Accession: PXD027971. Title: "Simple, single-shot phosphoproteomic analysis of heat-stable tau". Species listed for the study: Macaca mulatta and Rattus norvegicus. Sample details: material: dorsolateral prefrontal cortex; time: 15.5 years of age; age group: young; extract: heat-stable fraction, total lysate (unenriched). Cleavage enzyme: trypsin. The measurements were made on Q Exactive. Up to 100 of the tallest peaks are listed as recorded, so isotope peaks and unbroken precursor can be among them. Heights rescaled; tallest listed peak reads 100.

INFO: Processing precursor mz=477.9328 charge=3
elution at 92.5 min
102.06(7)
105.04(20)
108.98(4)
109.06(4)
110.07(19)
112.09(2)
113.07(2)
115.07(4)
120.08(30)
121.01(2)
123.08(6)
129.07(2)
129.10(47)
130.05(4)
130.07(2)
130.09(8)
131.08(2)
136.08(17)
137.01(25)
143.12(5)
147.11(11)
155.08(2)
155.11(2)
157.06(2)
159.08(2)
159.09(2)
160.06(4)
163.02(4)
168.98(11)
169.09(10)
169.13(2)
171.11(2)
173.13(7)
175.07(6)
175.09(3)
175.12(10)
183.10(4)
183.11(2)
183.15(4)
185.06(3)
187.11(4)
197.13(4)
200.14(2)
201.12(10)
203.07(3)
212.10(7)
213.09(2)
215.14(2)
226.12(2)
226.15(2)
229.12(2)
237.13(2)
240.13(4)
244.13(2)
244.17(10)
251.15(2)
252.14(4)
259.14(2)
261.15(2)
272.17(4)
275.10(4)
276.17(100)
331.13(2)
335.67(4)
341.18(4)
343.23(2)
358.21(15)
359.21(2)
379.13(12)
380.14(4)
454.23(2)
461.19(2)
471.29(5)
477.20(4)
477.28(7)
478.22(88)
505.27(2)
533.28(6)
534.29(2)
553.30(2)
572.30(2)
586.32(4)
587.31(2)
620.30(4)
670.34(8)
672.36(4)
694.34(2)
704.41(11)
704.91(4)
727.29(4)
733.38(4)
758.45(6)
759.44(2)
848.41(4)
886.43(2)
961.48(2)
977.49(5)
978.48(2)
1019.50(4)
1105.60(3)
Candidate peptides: {"LGGVKYDIDLPNK": "firm"}
Mods: none
Elemental formula: C65H106N16O20
Calculated monoisotopic mass: 1430.7769 Da
Error: -0.3 ppm
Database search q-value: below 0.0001
Order not shown by the fragments: L1-G2, G3-V4, Y6-D7
Annotated peaks: 147.11 -> y1+; 261.15 -> y2+; 131.08 -> y2++; 358.21 -> y3+; 471.29 -> y4+; 586.32 -> y5+; 977.49 -> y8+; 1105.60 -> y9+; 553.30 -> y9++; 171.11 -> b2+; 733.38 -> b7+; 961.48 -> b9+; 129.10 -> y1-H2O+; 130.09 -> y1-NH3+; 244.13 -> y2-NH3+; 341.18 -> y3-NH3+; 143.12 -> a2+; 200.14 -> a3+; 136.08 -> imm. Y; 359.21 -> y3+ isotope; 978.48 -> y8+ isotope